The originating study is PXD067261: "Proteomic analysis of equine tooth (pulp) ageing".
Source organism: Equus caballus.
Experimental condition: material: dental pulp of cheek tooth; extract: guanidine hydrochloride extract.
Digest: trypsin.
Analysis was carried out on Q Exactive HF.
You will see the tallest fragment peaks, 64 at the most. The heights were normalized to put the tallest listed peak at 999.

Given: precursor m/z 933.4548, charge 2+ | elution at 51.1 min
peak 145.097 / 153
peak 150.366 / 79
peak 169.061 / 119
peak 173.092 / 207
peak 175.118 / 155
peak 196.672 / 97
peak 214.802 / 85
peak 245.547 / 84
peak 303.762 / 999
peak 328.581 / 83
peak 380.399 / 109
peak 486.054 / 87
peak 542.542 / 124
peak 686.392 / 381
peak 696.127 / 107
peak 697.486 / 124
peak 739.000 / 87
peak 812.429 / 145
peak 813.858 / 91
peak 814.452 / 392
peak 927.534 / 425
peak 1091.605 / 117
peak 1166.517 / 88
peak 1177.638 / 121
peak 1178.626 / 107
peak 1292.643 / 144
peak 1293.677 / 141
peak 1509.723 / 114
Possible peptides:
1) TAGQSEDSYLQAANALAR: 0.90
Elemental formula: C77H124N24O30 | Calculated monoisotopic mass: 1864.8915 Da | Error: +1.9 ppm | Intensity explained: 40% | Bonds covered: 7 of 17 | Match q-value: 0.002 | Source protein: Collagen alpha-3(VI) chain (COL6A3, A0A5F5PTP6) | Cleavage: one end was not made by the enzyme | Residues whose order the peaks leave open: T1-A2, G3-E6, S8-Y9, A12-A17
Annotation:
- 145.097: a(2)
- 173.092: b(2)
- 175.118: y(1)
- 686.392: y(7)
- 814.452: y(8)
- 927.534: y(9)
- 1177.638: y(11)
- 1292.643: y(12)